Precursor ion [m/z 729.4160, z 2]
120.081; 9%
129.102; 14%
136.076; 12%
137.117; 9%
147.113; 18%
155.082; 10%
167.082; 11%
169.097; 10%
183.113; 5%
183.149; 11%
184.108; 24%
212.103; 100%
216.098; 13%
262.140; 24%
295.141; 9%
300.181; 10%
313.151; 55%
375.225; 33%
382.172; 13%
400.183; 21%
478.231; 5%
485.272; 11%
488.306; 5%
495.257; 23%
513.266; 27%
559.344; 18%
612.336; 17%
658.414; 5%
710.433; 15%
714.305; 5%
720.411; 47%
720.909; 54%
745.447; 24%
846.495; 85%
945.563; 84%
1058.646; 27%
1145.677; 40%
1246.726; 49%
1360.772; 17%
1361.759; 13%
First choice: PNTSLVTSVAILDK
ID confidence: 99%
PTMs: none | Molecular formula: C64H112N16O22 | Matched intensity: 87% | Bond coverage: 13 of 13 | Protein: Membrane-associated guanylate kinase, WW and PDZ domain-containing protein 1 (MAGI1, Q96QZ7) | Species: Homo sapiens | Observed mass: 1456.817 Da | Stretches of unproven order: none
Matched peaks:
* 129.102 = y1-H2O
* 147.113 = y1
* 184.108 = a2
* 212.103 = b2
* 216.098 = internal-NT
* 262.140 = y2
* 295.141 = b3-H2O
* 313.151 = b3
* 375.225 = y3
* 382.172 = b4-H2O
* 400.183 = b4
* 485.272 = a5
* 488.306 = y4
* 495.257 = b5-H2O
* 513.266 = b5
* 559.344 = y5
* 612.336 = b6
* 658.414 = y6
* 720.411 = parent-H2O(2+)
* 720.909 = parent-H2O(2+) 13C
* 745.447 = y7
* 846.495 = y8
* 945.563 = y9
* 1058.646 = y10
* 1145.677 = y11
* 1246.726 = y12
* 1360.772 = y13

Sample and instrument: Source species: Homo sapiens. Sample details: material: cells; strain: 143B.TK- and its rho0 derivative (mixed); method: SILAC labelling, Q Exactive; silac mix: rho0 cells versus parental 143B.TK- cells. Fragmentation type: HCD.